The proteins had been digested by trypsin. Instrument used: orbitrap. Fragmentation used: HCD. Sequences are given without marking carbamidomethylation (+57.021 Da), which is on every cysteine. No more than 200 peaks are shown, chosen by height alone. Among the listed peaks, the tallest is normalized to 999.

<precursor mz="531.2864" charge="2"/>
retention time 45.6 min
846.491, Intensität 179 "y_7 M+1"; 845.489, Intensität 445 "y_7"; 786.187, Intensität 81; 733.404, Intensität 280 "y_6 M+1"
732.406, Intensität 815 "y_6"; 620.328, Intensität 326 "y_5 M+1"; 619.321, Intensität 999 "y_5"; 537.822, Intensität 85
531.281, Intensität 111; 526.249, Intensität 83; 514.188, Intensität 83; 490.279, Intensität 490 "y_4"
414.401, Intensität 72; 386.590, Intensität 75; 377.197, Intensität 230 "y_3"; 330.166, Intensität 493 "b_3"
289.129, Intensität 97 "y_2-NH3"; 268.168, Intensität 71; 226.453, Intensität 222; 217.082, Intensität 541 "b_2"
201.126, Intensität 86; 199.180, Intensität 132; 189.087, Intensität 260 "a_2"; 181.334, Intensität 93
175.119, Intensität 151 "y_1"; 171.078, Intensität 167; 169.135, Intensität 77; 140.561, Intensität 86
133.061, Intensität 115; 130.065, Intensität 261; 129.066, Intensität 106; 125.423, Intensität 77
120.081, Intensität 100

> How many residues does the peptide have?
9 residues.

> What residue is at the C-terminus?
R, arginine.

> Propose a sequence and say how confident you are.
TDLLELAMR
Assignment confidence: very high

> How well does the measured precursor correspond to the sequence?
The calculated m/z comes out at 531.2866, for an error of -0.4 ppm.